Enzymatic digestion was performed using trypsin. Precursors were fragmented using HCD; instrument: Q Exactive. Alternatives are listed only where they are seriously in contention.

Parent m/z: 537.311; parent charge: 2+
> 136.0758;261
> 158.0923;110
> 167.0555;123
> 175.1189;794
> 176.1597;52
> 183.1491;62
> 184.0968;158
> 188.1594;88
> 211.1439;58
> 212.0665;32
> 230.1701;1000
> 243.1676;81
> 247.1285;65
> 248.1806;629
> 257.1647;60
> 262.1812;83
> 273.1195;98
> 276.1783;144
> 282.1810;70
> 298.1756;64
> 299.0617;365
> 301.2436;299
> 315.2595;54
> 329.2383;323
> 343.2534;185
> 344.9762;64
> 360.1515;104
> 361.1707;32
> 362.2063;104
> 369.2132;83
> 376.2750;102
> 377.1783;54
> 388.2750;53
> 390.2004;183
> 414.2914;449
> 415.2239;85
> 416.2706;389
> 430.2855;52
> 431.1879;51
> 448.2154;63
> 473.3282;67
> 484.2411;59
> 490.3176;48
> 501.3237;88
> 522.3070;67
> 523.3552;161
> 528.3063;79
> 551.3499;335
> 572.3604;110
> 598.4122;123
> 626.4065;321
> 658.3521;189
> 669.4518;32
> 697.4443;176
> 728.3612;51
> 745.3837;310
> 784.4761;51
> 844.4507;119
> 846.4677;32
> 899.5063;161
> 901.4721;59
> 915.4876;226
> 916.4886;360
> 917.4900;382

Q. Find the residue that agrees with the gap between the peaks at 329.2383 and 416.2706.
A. The step is 87.0323; serine (S) has residue mass 87.0320 and matches it.

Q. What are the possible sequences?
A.
- (tmt)-VSPLASDR	almost certain

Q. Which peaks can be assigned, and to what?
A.
y1-NH3 158.09
y1 175.12
intact tag 230.17
y2-NH3 273.12
internal PLA 282.18
internal SPL 298.18
a1 301.24
b1 329.24
y3-NH3 360.15
internal SPLA 369.21
y3 377.18
a2 388.28
b2 416.27
y4-NH3 431.19
y4 448.22
internal PLASD 484.24
p-H2O++ 528.31
a4 598.41
b4 626.41
y6 658.35
a5 669.45
b5 697.44
y7-NH3 728.36
y7 745.38
b6 784.48
b7 899.51

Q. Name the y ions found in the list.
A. y1, y3, y4, y6 and y7.

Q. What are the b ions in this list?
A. b1, b2, b4, b5, b6 and b7.

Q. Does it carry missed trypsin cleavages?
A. No missed cleavages.